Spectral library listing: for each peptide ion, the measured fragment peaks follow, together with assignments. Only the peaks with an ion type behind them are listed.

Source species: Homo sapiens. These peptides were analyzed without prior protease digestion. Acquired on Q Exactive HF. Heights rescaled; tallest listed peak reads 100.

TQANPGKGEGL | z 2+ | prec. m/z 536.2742
  84.0450 13 = immonium E-H2O
  84.0820 75 = immonium K-NH3
  86.0970 86 = immonium L/I
  87.0560 7 = immonium N
  101.0720 4 = immonium Q
  132.1030 12 = y1
  189.1240 11 = y2
  202.1190 6 = a2
  212.1040 6 = b2-H2O
  230.1140 78 = b2
  283.1400 6 = b3-H2O
  283.1770 18 = int(PGK)
  301.1520 20 = b3
  415.1920 8 = b4
  469.2400 10 = int(PGKGE)
  503.2830 9 = y5
  526.2650 4 = int(PGKGEG)
  560.3040 8 = y6
  657.3580 100 = y7
  771.4000 15 = y8
  842.4370 37 = y9
Certainty: 0.99

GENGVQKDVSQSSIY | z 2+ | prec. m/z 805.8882
  136.0760 40 = immonium Y
  159.0770 16 = a2
  182.0810 27 = y1
  187.0720 18 = b2
  271.1400 12 = int(NGV)
  285.1190 21 = int(SQS-H2O)
  295.1650 45 = y2
  301.1150 9 = b3
  303.1300 13 = int(SQS)
  358.1360 8 = b4
  429.2080 17 = a5
  440.1770 14 = b5-NH3
  457.2030 11 = b5
  585.2640 13 = b6
  828.3800 18 = b8
  927.4530 100 = b9
  1014.4840 25 = b10
Certainty: 0.99